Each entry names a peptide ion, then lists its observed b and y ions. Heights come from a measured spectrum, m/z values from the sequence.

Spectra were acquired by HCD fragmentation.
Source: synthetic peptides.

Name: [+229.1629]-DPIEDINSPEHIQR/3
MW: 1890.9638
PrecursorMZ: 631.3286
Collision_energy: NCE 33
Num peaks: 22
175.119 110 y1
277.164 100 y4++
303.178 110 y2
345.197 190 b1
390.212 290 y6++
416.262 120 y3
433.728 160 y7++
442.250 120 b2
490.749 50 y8++
547.291 30 y9++
553.320 200 y4
555.334 280 b3
669.326 30 y11++
682.363 80 y5
684.377 200 b4
779.416 579 y6
799.404 999 b5
866.448 230 y7
912.488 170 b6
980.491 280 y8
1026.531 80 b7
1113.562 40 b8

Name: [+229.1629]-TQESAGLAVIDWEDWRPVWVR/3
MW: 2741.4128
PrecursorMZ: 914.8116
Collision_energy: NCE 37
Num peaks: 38
175.119 350 y1
274.187 20 y2
331.218 110 b1
406.748 40 y6++
459.276 80 b2
460.267 40 y3
499.788 999 y7++
557.301 70 y8++
559.335 20 y4
588.319 110 b3
656.388 310 y5
675.351 80 b4
714.862 559 y10++
746.388 90 b5
772.376 20 y11++
803.410 300 b6
828.918 20 y12++
913.970 30 y14++
916.494 210 b7
987.531 280 b8
998.568 160 y7
999.023 30 y16++
1034.542 20 y17++
1044.023 40 b16++
1078.058 60 y18++
1086.599 150 b9
1113.595 20 y8
1142.084 20 b18++
1142.579 50 y19++
1199.683 50 b10
1206.608 40 y20++
1235.124 50 b19++
1284.658 60 b20++
1314.710 180 b11
1428.717 50 y10
1543.744 20 y11
1629.832 30 b13
1744.859 70 b14

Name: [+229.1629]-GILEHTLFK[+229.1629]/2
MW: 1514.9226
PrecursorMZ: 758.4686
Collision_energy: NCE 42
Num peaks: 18
287.192 789 b1
376.276 629 y1
390.234 80 b5++
400.276 969 b2
437.771 20 y5++
440.758 60 b6++
513.360 679 b3
523.344 529 y2
636.428 390 y3
642.402 999 b4
737.476 380 y4
779.461 340 b5
874.535 180 y5
880.509 210 b6
993.593 90 b7
1003.577 80 y6
1116.661 40 y7
1140.661 50 b8

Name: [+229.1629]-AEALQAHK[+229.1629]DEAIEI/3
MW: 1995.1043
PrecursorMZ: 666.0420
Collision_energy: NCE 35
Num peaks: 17
132.102 143 y1
301.207 95 b1
430.250 190 b2
475.766 285 b7++
501.287 999 b3
592.330 95 y8++
614.371 857 b4
654.395 238 b8++
711.909 333 b9++
742.430 666 b5
776.430 523 b10++
811.949 666 b11++
813.467 761 b6
868.491 190 b12++
933.012 95 b13++
1046.593 143 y7
1183.652 95 y8

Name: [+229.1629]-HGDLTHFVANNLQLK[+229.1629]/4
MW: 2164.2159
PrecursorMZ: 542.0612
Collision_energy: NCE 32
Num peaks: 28
245.184 30 y2++
270.142 20 b3++
309.213 10 y3++
346.517 40 b7+++
367.229 20 b1
376.276 579 y1
379.540 40 b8+++
403.219 30 b9+++
441.233 50 b10+++
445.738 220 b6++
479.247 60 b11+++
489.360 879 y2
516.942 30 b12+++
519.272 370 b7++
539.278 60 b3
568.806 390 b8++
604.325 360 b9++
617.418 589 y3
652.362 30 b4
661.346 599 b10++
718.368 999 b11++
730.502 10 y4
753.409 60 b5
774.910 170 b12++
838.939 30 b13++
890.468 50 b6
1037.537 30 b7
1136.605 20 b8

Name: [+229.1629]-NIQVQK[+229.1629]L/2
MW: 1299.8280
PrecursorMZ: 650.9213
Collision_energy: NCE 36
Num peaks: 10
344.213 659 b1
457.297 380 b2
489.360 310 y2
585.356 999 b3
617.418 509 y3
684.424 420 b4
716.487 420 y4
812.483 290 b5
844.545 490 y5
957.629 390 y6

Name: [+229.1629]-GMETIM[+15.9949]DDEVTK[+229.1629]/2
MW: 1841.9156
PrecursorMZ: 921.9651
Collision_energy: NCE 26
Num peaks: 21
287.192 100 b1
376.276 639 y1
418.232 240 b2
477.323 549 y2
547.275 669 b3
576.392 350 y3
648.322 360 b4
705.434 999 y4
761.406 549 b5
820.461 829 y5
908.442 120 b6
935.488 250 y6
1023.469 470 b7
1082.524 250 y7
1138.496 460 b8
1195.608 130 y8
1267.538 180 b9
1296.655 230 y9
1366.607 220 b10
1425.698 80 y10
1467.654 150 b11

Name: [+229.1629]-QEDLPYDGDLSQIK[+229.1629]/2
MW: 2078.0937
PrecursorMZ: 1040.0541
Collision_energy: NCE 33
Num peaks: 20
358.229 220 b1
376.276 460 y1
487.271 160 b2
489.360 170 y2
602.298 999 b3
617.418 80 y3
682.867 10 y10++
704.450 90 y4
715.382 340 b4
812.435 20 b5
817.534 150 y5
932.561 10 y6
975.498 20 b6
989.583 200 y7
1090.525 150 b7
1104.610 30 y8
1262.574 60 b9
1267.673 10 y9
1364.726 110 y10
1477.810 40 y11

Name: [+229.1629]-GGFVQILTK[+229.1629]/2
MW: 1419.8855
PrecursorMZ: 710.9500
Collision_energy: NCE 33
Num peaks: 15
287.192 180 b1
344.213 170 b2
376.276 829 y1
477.323 829 y2
491.282 629 b3
590.350 410 b4
590.407 589 y3
703.492 559 y4
718.409 999 b5
831.493 879 b6
930.619 290 y6
944.577 450 b7
1045.624 220 b8
1077.687 90 y7
1134.708 80 y8

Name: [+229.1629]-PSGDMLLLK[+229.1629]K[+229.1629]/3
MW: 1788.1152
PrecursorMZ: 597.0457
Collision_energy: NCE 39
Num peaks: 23
367.270 100 y2++
376.276 659 y1
414.255 140 b2
423.812 260 y3++
471.276 30 b3
480.355 210 y4++
536.897 130 y5++
586.303 999 b4
602.417 929 y6++
659.930 110 y7++
688.441 180 y8++
707.431 260 b9++
717.344 300 b5
731.957 150 y9++
733.534 340 y2
830.428 390 b6
846.618 270 y3
943.512 230 b7
959.702 190 y4
1056.596 130 b8
1072.786 60 y5
1203.826 30 y6
1462.907 30 y9

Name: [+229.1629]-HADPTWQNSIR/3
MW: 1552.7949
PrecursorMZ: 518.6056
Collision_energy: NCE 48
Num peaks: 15
175.119 480 y1
184.118 150 b1++
219.637 50 b2++
277.150 390 b3++
288.203 70 y2
367.229 709 b1
375.235 110 y3
438.266 250 b2
489.278 190 y4
553.293 999 b3
617.337 190 y5
650.346 30 b4
751.394 20 b5
803.416 130 y6
904.464 30 y7

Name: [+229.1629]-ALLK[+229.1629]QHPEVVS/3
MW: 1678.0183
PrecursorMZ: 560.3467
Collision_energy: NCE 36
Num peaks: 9
205.118 27 y2
301.207 13 b1
414.291 27 b2
442.820 120 b4++
506.850 626 b5++
530.282 40 y5
575.379 999 b6++
688.427 93 b8++
737.961 27 b9++

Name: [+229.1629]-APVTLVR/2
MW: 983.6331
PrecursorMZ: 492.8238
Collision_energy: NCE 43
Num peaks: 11
175.119 999 y1
274.187 80 y2
301.207 779 b1
387.271 80 y3
398.260 90 b2
488.319 90 y4
497.328 380 b3
587.388 50 y5
598.376 879 b4
684.440 579 y6
711.460 290 b5

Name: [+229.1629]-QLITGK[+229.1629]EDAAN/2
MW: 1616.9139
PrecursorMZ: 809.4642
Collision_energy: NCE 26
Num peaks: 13
358.229 170 b1
471.313 140 b2
550.366 30 b6++
584.397 220 b3
614.887 120 b7++
672.400 999 b8++
685.445 80 b4
707.919 250 b9++
743.438 579 b10++
933.484 90 y7
1034.532 220 y8
1147.616 120 y9
1260.700 160 y10